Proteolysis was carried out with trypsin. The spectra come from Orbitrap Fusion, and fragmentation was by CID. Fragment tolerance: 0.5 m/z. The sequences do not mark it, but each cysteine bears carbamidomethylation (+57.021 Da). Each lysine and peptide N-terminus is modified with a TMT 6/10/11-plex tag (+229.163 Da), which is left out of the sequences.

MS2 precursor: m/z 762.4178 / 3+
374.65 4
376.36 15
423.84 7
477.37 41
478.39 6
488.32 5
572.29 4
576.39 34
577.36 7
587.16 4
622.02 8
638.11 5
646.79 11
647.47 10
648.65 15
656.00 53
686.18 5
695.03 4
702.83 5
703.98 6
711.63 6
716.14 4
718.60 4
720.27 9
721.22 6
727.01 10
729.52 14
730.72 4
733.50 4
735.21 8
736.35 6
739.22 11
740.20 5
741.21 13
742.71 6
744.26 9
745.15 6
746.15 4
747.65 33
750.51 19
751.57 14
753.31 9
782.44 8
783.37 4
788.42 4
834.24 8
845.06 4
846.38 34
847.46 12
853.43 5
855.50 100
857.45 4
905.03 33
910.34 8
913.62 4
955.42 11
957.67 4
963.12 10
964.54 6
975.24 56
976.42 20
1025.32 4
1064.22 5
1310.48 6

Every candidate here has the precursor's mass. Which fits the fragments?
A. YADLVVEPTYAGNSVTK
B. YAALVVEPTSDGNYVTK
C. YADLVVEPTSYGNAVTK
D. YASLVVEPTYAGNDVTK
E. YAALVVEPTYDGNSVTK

The peptide is YAALVVEPTSDGNYVTK (B). The b and y ion matches total 6 for A, 14 for B, 5 for C, 4 for D and 11 for E.

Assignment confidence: confident, 99%
What each peak is:
mz,ion
376.36,y1
477.37,y2
478.39,y2 M+1
576.39,y3
577.36,y3 M+1
646.79,y10-18^2+
648.65,b4
656.00,y10^2+
720.27,y11^2+
729.52,b5-18
739.22,y4
740.20,y4 M+1
747.65,b5
846.38,b6 or b14-18^2+
853.43,y5
855.50,b14^2+
905.03,b15^2+
955.42,b16^2+
957.67,b7-18